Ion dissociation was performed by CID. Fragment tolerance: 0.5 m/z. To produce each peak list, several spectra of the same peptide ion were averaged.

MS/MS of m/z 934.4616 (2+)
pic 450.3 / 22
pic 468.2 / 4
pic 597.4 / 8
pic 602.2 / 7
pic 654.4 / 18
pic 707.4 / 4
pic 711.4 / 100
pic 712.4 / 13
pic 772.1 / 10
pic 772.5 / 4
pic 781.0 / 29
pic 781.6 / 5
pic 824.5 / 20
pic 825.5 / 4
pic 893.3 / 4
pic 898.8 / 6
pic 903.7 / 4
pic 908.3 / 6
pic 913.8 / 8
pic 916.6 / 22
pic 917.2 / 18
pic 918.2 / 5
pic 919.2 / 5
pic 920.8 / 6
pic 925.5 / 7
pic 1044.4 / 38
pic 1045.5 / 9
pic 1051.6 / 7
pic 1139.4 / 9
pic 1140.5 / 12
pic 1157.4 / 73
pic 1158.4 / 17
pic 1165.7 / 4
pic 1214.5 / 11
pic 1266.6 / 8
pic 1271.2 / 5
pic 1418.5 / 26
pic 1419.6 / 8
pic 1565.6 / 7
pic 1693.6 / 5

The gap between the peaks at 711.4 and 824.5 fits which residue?
The residue mass of leucine or isoleucine (L/I) is 113.1, which matches the gap of 113.1.

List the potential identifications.
Q[-17.0265]PVFM[+15.9949]TNNLIGGFFQR
Chance of being right: 0.99
Not ruled out: n/a

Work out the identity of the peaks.
y6 711.4; b10 1157.4; b9 1044.4; y13^2 781.0; b13 1418.5; y3 450.3; y7 824.5; y5 654.4; b10 M+1 1158.4; y6 M+1 712.4; b10-NH3 1140.5; b11 1214.5; y13-H2O^2 772.1; b9 M+1 1045.5; b10-H2O 1139.4; y11 1266.6; y4 597.4; b13 M+1 1419.6; parent-H2O^2 925.5; y9 1051.6; b5 602.2; b14 1565.6; b15 1693.6; y10 1165.7; y7 M+1 825.5; y12^2 707.4

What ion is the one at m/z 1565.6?
mz=1565.6; ion=b14; description=the first 14 residues (QPVFMTNNLIGGFF), charge 1+

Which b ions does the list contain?
b5, b9, b10, b11, b13, b14 and b15.

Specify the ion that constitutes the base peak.
Peak at m/z 711.4, assigned y6: the last 6 residues (GGFFQR), charge 1+.

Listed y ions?
y3, y4, y5, y6, y7, y9, y10, y11, y12 and y13.